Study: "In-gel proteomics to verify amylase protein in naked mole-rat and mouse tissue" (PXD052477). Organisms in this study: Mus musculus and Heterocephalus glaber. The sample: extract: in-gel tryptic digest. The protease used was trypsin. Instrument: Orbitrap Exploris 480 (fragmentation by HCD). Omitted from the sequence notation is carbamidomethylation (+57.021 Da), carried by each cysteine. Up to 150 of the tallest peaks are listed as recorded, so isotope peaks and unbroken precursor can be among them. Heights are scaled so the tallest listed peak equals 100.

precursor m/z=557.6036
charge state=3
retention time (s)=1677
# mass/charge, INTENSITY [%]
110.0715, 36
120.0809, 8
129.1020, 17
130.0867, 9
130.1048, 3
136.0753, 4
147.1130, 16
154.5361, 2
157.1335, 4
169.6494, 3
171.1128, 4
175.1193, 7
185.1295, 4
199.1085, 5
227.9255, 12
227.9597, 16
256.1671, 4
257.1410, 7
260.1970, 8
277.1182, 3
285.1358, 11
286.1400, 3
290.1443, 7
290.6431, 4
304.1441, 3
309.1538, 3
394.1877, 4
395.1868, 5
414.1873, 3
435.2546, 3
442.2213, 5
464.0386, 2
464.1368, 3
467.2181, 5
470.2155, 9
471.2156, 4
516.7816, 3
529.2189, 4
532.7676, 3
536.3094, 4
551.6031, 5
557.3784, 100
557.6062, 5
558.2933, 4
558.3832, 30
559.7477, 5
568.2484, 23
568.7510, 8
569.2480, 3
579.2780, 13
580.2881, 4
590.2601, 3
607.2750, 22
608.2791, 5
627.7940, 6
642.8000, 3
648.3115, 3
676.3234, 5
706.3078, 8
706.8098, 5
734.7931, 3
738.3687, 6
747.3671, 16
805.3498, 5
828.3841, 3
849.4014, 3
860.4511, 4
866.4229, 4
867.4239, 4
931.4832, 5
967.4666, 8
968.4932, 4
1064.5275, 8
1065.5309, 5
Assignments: 110.0715 -> imm H | 120.0809 -> imm F | 129.1020 -> y(1)-18 | 130.0867 -> y(1)-17 | 130.1048 -> y(1)-18 13C | 147.1130 -> y(1) | 171.1128 -> int(PT-28) | 199.1085 -> int(PT) | 257.1410 -> a(2) | 260.1970 -> y(2) | 277.1182 -> int(FE) | 285.1358 -> b(2) | 286.1400 -> b(2) 13C | 304.1441 -> b(5)^2 | 394.1877 -> b(7)-18^2 | 395.1868 -> b(3)-18 | 442.2213 -> a(4) | 467.2181 -> b(8)^2 | 470.2155 -> b(4) | 471.2156 -> b(4) 13C | 532.7676 -> y(9)^2 | 536.3094 -> y(4) | 551.6031 -> precursor-18^3 | 557.6062 -> precursor^3 | 568.2484 -> b(10)^2 | 568.7510 -> b(10)^2 13C | 569.2480 -> b(10)^2 13C2 | 579.2780 -> a(5) | 607.2750 -> b(5) | 608.2791 -> b(5) 13C | 706.3078 -> b(12)^2 | 706.8098 -> b(12)^2 13C | 738.3687 -> y(6) | 849.4014 -> y(7)-17 | 866.4229 -> y(7) | 867.4239 -> y(7) 13C | 967.4666 -> y(8) | 1064.5275 -> y(9) | 1065.5309 -> y(9) 13C
First choice: HFQGHPTQSDFELK
Certainty: very high
Other candidates: none
Mods: none
Elemental formula: C75H107N21O23
Calculated monoisotopic mass: 1669.7849 Da
Matched intensity: 51%
Backbone bonds with an ion: 9 of 13
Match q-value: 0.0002
Neutral mass: 1669.789 Da
Order not fixed by the main ion series: H1-F2, Q3-G4, S9-D10, F11-E12